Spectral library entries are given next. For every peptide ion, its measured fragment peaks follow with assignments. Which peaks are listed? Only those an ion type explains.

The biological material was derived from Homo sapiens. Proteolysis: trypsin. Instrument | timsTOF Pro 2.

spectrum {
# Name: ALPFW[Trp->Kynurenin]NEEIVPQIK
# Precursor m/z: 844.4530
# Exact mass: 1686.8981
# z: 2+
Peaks
429.246 <107> [b4]
435.200 <249> [internal-PFW[Trp->Kynurenin]]
485.303 <2512> [y4]
549.239 <231> [internal-PFW[Trp->Kynurenin]N]
584.370 <511> [y5]
697.456 <335> [y6]
807.325 <189> [internal-PFW[Trp->Kynurenin]NEE]
826.493 <594> [y7]
955.539 <305> [y8]
974.423 <130> [b8-NH3]
991.455 <393> [b8]
1069.582 <754> [y9]
1203.592 <205> [b10]
1259.647 <712> [y10]
1406.710 <320> [y11]
1486.756 <531> [y12-NH3]
1503.758 <10000> [y12]
1616.833 <290> [y13]
1687.882 <442> [p]
}
Reliability: high, 90%